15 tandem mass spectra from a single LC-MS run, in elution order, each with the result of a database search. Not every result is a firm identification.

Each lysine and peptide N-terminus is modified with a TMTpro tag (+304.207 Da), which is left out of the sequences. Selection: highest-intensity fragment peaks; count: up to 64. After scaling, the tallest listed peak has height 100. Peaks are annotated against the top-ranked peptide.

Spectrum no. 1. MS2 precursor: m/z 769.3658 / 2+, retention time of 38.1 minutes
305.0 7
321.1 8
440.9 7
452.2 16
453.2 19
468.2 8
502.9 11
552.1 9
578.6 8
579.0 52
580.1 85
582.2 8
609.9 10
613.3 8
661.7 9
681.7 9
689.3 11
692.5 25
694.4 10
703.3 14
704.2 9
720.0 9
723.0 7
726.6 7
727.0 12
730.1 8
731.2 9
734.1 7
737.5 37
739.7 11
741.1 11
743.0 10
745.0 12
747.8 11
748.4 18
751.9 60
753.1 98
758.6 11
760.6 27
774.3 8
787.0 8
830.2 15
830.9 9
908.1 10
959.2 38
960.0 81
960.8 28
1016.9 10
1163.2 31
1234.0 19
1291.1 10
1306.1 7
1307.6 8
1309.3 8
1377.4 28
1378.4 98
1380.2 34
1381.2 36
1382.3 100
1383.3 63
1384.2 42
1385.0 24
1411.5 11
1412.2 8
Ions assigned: none
Top hit: no peptide assigned

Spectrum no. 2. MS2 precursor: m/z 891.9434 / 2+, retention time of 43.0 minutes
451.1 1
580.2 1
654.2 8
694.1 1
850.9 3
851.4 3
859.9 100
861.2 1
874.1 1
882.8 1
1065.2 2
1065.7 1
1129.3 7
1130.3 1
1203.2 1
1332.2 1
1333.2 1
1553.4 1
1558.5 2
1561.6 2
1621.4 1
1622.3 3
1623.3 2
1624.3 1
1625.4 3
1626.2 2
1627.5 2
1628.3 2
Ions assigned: y1 at 451.1, y2 at 580.2, b3 at 654.2, y7 at 1129.3, y7 iso1 at 1130.3
Top hit: SFDSM[+15.9949]NSNEK
Assignment confidence: fair, 65%
Could also be: another sequence or form, speculative, 35%

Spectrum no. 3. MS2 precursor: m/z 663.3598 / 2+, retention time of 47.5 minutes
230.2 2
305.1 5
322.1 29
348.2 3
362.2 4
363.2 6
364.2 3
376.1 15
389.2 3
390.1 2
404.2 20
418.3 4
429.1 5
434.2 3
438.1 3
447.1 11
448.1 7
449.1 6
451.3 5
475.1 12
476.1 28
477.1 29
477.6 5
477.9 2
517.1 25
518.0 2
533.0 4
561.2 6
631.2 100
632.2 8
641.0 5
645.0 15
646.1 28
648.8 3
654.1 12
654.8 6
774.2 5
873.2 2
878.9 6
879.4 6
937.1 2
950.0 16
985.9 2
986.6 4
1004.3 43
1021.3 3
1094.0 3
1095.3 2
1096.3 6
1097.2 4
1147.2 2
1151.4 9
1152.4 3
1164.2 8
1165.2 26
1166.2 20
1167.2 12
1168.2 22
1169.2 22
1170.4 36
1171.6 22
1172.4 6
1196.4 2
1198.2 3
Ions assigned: y2-NH3 at 305.1, y2 at 322.1, a1 at 348.2, b1 at 376.1, b2-H2O at 429.1, b2 at 447.1, a3 at 476.1, b4 at 561.2, parent-H2O^2 at 654.1, b6 at 774.2, y8 at 879.4, b8 at 1004.3, b9 at 1151.4, b9 iso1 at 1152.4
Top hit: AAGGVNTEFR
Assignment confidence: firm, 99%
Could also be: none

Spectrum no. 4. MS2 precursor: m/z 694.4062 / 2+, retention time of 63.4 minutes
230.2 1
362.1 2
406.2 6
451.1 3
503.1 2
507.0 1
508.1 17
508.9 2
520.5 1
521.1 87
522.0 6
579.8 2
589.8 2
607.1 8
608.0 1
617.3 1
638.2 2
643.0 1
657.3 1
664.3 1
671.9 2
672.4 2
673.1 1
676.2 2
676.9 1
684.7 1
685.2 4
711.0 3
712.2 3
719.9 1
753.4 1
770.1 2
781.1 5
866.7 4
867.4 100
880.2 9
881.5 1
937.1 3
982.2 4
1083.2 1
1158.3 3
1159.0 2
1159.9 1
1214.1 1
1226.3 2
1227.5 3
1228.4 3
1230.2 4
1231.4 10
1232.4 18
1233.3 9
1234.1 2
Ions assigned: b1 at 406.2, y1 at 451.1, y2 at 508.1, y2 iso1 at 508.9, b2 at 521.1, b2 iso1 at 522.0, y3 at 607.1, y3 iso1 at 608.0, parent-H2O^2 at 685.2, b4 at 781.1, y5 at 867.4, b5 at 880.2, b6 at 937.1, y6 at 982.2
Top hit: TDPYVGK
Assignment confidence: firm, 99%
Could also be: none

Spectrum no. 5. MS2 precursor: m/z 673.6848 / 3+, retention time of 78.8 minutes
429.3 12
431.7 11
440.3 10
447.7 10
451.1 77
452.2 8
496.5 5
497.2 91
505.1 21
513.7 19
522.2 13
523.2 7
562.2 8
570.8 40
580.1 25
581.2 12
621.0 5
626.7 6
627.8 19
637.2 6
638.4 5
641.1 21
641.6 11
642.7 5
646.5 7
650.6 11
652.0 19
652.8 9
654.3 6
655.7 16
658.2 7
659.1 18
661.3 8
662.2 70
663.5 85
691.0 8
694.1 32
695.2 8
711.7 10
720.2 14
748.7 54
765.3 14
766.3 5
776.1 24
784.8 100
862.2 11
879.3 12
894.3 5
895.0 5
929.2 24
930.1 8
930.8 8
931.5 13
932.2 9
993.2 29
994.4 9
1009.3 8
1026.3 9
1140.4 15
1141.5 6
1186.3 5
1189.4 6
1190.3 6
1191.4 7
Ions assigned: y1 at 451.1, y1 iso1 at 452.2, b6^2 at 497.2, y6^2 at 513.7, y2-H2O at 562.2, b7^2 at 570.8, y2 at 580.1, y2 iso1 at 581.2, b8^2 at 627.8, b9-H2O^2 at 654.3, b9^2 at 663.5, y3 at 694.1, y3 iso1 at 695.2, b10^2 at 720.2, y10^2 at 748.7, y4 at 765.3, y4 iso1 at 766.3, b11^2 at 784.8, y5 at 879.3, b5 at 894.3, b6 at 993.2, b6 iso1 at 994.4, y6-NH3 at 1009.3, y6 at 1026.3, b7 at 1140.4, b7 iso1 at 1141.5
Top hit: AM[+15.9949]QENVFNANEK
Assignment confidence: firm, 99%
Could also be: none

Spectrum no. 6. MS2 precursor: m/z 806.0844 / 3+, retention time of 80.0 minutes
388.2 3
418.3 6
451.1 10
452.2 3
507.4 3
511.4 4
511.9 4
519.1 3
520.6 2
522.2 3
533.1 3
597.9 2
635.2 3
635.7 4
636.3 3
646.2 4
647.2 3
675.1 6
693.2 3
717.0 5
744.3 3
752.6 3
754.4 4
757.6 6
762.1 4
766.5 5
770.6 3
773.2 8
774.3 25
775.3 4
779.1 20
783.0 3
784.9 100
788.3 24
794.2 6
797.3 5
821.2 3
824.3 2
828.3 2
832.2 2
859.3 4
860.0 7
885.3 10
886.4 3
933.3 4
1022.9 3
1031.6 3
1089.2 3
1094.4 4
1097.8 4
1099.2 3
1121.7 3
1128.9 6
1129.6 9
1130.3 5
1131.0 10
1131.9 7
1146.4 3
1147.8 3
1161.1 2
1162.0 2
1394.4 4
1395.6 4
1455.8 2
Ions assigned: y1 at 451.1, y1 iso1 at 452.2, a2 at 519.1, y8^2 at 635.7, b3 at 675.1, y9^2 at 693.2, b11^2 at 766.5, y11-NH3^2 or y11-H2O^2 at 784.9, y4 at 828.3, b13^2 at 859.3, y5 at 885.3, y5 iso1 at 886.4, b7 at 1031.6, b8 at 1146.4
Top hit: QNQGVTVDFTHGEM[+15.9949]TK
Assignment confidence: firm, 99%
Could also be: none

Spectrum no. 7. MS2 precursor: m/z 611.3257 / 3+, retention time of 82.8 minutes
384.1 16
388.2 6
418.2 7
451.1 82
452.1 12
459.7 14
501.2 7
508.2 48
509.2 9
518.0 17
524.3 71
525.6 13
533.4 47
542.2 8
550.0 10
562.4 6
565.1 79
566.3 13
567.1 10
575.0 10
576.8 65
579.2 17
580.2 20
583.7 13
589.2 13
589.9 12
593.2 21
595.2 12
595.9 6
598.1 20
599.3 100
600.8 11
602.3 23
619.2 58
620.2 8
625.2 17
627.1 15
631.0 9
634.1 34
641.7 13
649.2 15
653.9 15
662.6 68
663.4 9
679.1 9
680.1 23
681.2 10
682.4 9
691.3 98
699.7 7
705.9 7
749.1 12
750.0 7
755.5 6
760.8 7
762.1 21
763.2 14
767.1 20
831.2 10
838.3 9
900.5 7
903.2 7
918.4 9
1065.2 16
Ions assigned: y5^2 at 384.1, y1 at 451.1, y1 iso1 at 452.1, b6^2 at 459.7, y2 at 508.2, y2 iso1 at 509.2, b2 at 518.0, b7-H2O^2 at 524.3, b7^2 at 533.4, y3 at 565.1, y3 iso1 at 566.3, b8^2 at 576.8, b3 at 619.2, b3 iso1 at 620.2, b9-H2O^2 at 625.2, b9^2 at 634.1, b10^2 at 662.6, y4 at 680.1, y4 iso1 at 681.2, b11^2 at 691.3, y5-H2O at 749.1, y5-H2O iso1 at 750.0, y5 at 767.1, b5 at 831.2, b6 at 918.4, b7 at 1065.2
Top hit: NVTPDSFSDGGK
Assignment confidence: firm, 99%
Could also be: none

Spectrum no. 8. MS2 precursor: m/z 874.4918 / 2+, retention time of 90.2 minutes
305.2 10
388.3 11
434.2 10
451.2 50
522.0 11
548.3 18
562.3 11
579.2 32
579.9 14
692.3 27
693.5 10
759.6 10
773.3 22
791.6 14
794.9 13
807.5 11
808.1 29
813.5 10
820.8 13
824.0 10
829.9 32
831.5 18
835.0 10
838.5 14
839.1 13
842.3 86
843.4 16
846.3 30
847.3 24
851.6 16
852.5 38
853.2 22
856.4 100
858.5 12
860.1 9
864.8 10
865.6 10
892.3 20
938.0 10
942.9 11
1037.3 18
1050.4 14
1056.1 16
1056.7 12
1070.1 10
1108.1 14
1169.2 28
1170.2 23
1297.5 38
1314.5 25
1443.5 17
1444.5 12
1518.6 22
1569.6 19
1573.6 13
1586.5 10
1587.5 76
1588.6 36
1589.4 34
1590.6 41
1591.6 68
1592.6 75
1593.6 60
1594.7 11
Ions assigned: y1 at 451.2, y2 at 579.2, y3 at 692.3, b5 at 856.4, y5 at 892.3, y7 at 1050.4, b9 at 1297.5, y9 at 1314.5
Top hit: EM[+31.9898]TGTSLIQK
Assignment confidence: good, 90%
Could also be: none

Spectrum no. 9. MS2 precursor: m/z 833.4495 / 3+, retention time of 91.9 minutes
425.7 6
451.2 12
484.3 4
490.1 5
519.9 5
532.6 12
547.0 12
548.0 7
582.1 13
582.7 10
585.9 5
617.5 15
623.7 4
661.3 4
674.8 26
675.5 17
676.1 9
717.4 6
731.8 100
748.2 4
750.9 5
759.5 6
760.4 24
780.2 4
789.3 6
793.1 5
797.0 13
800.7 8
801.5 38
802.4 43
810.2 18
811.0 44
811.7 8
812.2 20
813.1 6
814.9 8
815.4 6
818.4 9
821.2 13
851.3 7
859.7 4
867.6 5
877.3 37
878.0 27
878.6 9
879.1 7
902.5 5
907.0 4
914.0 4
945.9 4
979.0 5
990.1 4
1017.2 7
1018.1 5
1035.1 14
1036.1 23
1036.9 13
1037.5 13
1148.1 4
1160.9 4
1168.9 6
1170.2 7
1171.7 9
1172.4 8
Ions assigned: y1 at 451.2, b7^2 at 547.0, b8^2 at 582.1, b9^2 at 617.5, b10^2 at 674.8, b11^2 at 731.8, y4 at 780.2, b13-H2O^2 at 801.5, b13^2 at 810.2, y13-H2O^2 at 814.9, y5 at 877.3
Top hit: DGHHVELAANIGTPDDVK isolated at M+2
Assignment confidence: good, 90%
Could also be: DGHHVELAAN[+0.9840]IGTPDDVK isolated at M+1, speculative, 5%
A deamidated peptide is hard to tell from a heavier isotope of the unmodified one.

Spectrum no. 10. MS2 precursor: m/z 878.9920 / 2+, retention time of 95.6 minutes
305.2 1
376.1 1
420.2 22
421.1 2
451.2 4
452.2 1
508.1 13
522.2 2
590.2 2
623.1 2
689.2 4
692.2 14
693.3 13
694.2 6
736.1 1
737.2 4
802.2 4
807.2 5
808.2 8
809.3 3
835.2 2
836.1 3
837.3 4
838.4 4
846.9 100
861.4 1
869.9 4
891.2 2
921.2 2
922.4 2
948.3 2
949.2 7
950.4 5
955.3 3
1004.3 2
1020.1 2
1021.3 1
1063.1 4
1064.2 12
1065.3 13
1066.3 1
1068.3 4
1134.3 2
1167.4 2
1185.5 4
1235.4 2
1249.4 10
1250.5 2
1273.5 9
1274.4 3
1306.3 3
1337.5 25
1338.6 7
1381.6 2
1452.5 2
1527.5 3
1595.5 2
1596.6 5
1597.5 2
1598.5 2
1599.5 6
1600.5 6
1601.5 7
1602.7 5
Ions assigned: b1 at 420.2, b1 iso1 at 421.1, y1 at 451.2, y1 iso1 at 452.2, y2 at 508.1, b3 at 590.2, b4 at 689.2, y4 at 737.2, b5 at 802.2, y5 at 808.2, y5 iso1 at 809.3, parent-H2O^2 at 869.9, b6 at 949.2, b6 iso1 at 950.4, y6 at 955.3, y7 at 1068.3, b9 at 1249.4, b9 iso1 at 1250.5, b10 at 1306.3, y10 at 1337.5, y10 iso1 at 1338.6
Top hit: N[+0.9840]GLVIM[+15.9949]ANDGK
Assignment confidence: firm, 99%
Could also be: none

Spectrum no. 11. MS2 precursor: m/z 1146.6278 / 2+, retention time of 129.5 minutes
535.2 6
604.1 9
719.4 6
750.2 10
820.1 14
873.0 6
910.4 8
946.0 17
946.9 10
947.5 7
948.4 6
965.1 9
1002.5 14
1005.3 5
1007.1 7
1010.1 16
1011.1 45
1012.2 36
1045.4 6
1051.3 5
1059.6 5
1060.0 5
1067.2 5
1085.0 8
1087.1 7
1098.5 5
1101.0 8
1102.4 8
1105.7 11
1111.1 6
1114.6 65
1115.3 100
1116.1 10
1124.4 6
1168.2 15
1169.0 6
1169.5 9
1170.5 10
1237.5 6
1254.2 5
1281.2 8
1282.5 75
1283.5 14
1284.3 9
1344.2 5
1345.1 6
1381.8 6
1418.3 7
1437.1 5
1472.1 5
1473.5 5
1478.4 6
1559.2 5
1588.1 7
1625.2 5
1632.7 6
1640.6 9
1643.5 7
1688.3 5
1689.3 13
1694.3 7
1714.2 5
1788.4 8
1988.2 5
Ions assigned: none
Top hit: no reliable match

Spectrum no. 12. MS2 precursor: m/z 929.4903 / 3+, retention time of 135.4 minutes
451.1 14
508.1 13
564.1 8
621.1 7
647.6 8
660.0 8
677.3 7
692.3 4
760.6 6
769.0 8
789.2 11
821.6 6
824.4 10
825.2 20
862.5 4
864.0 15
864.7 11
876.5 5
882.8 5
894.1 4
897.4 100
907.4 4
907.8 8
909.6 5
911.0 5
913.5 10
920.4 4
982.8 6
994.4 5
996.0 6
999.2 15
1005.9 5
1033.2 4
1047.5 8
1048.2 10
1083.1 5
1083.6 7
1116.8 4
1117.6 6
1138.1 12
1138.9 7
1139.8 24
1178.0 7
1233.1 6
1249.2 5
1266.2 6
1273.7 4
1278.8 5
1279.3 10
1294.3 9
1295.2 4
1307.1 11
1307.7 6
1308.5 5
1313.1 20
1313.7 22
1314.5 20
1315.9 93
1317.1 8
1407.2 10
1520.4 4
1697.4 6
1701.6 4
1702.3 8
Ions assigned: y1 at 451.1, y2 at 508.1, y3 at 621.1, b8^2 at 647.6, b3 at 660.0, b10^2 at 760.6, b4 at 789.2, y11^2 at 825.2, y14^2 at 999.2, y7 or b14^2 at 1048.2, b15^2 at 1083.1, b7 at 1138.1, b16^2 at 1139.8, b8 at 1294.3, b8 iso1 at 1295.2, b10 at 1520.4
Top hit: QQVEFSDRPEW[+31.9898]LNEAIGK
Assignment confidence: fair, 80%
Could also be: another sequence or form, speculative, 20%

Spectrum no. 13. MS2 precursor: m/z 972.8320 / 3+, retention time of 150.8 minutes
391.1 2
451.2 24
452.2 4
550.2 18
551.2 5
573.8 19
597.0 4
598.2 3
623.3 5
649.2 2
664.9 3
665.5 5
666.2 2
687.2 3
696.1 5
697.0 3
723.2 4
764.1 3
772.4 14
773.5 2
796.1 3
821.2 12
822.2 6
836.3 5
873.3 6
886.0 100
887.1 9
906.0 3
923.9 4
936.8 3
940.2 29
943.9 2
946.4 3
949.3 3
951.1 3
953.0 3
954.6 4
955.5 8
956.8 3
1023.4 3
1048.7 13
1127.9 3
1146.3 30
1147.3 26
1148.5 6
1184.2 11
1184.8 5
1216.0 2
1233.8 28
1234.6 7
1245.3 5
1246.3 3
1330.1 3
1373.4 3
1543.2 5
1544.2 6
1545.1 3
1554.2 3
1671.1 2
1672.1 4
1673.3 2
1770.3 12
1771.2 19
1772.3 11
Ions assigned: y1 at 451.2, y2 at 550.2, y2 iso1 at 551.2, y8^2 at 573.8, y9^2 at 623.3, y3 at 649.2, y10^2 at 687.2, b10^2 at 772.4, y5 at 821.2, y5 iso1 at 822.2, b11^2 at 836.3, b12^2 at 886.0, b15^2 at 1048.7, y8 at 1146.3, y8 iso1 at 1147.3, b18^2 at 1184.2, b19^2 at 1233.8
Top hit: M[+15.9949]TEEM[+31.9898]NQIDVQVPEVGDVVK
Assignment confidence: fair, 80%
Could also be: another sequence or form, speculative, 20%

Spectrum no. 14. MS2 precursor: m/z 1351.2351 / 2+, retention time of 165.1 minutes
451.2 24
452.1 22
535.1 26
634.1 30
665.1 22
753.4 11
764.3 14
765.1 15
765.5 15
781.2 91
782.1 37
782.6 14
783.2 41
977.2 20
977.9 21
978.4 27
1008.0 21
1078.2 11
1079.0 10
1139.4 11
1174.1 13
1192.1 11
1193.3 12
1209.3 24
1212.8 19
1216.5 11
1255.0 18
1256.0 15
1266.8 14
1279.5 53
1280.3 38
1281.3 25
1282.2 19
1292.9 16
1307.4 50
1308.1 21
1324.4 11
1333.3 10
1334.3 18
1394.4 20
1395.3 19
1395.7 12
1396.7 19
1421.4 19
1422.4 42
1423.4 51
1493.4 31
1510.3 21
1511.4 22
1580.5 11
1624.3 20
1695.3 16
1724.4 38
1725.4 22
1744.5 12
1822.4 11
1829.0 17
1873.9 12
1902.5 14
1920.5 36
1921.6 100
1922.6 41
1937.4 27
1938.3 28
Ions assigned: y1 at 451.2, b2 at 535.1, b3 at 634.1, y3 at 665.1, y4 at 764.3, b4 at 781.2, b4 iso1 at 782.1, b6 at 977.2, b7 at 1078.2, y8 at 1209.3, b10 at 1421.4, y11 at 1510.3, y11 iso1 at 1511.4, y13 at 1724.4, y13 iso1 at 1725.4
Top hit: TEVFPVTIDDASN[+0.9840]QDVTIK
Assignment confidence: tentative, 50%
Could also be: TEVFPVTIDDASNQDVTIK isolated at M+1, tentative, 40%
A deamidated peptide is hard to tell from a heavier isotope of the unmodified one.

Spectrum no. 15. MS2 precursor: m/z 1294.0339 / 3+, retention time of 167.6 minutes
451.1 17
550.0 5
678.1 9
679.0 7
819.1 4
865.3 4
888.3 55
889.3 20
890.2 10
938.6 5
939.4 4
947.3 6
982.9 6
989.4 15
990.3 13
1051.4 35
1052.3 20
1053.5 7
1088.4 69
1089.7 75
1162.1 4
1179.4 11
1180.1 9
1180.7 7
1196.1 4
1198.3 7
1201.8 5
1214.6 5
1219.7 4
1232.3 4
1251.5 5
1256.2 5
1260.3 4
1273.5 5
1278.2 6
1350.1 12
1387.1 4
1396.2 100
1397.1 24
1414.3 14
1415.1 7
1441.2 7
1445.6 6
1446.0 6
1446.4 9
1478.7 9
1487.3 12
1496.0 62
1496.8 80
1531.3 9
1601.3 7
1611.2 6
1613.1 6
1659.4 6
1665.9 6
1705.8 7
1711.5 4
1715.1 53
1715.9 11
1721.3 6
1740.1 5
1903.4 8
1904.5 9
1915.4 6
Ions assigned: y1 at 451.1, y3 at 678.1, y5 at 888.3, y5 iso1 at 889.3, y14^2 at 947.3, y15^2 at 982.9, b8 at 989.4, y6 at 1051.4, y6 iso1 at 1052.3, b9 at 1088.4, y19^2 at 1162.1, b25^2 at 1350.1, y23-H2O^2 at 1387.1, y23^2 at 1396.2, b26^2 at 1414.3, y24^2 at 1446.0, y10 at 1478.7, b27-H2O^2 at 1487.3, b27^2 at 1496.0, y26^2 at 1531.3, b29^2 at 1601.3, y29^2 at 1659.4, b31-H2O^2 at 1705.8, b31^2 at 1715.1
Top hit: GTVSAVGLVPDQQESAAAQGTEQAVQ[+0.9840]YPLQVK isolated at M+1
Assignment confidence: speculative, 30%
Could also be: GTVSAVGLVPDQQESAAAQGTEQ[+0.9840]AVQYPLQVK isolated at M+1, speculative, 20%; GTVSAVGLVPDQQESAAAQGTEQAVQYPLQVK isolated at M+2, speculative, 15%; GTVSAVGLVPDQQESAAAQGTEQAVQYPLQ[+0.9840]VK isolated at M+1, speculative, 5%; another sequence or form, speculative, 30%
A deamidated peptide is hard to tell from a heavier isotope of the unmodified one.

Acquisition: Source organism: Bacillus phage SPO1. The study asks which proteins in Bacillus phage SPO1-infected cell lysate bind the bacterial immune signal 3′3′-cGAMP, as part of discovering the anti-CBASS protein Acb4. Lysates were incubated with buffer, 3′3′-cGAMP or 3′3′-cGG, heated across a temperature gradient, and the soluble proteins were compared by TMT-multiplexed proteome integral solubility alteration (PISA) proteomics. The sample: material: phage-infected cell lysate; extract: soluble protein after heat treatment (PISA); multiplexed conditions: buffer control, 3′3′-cGAMP 200 µM, 3′3′-cGG 200 µM; heat gradient 48–58 °C. The digest was prepared with trypsin. Fragmentation by CID; spectra measured on Orbitrap Eclipse. Fragment m/z values are accurate only to about 0.5.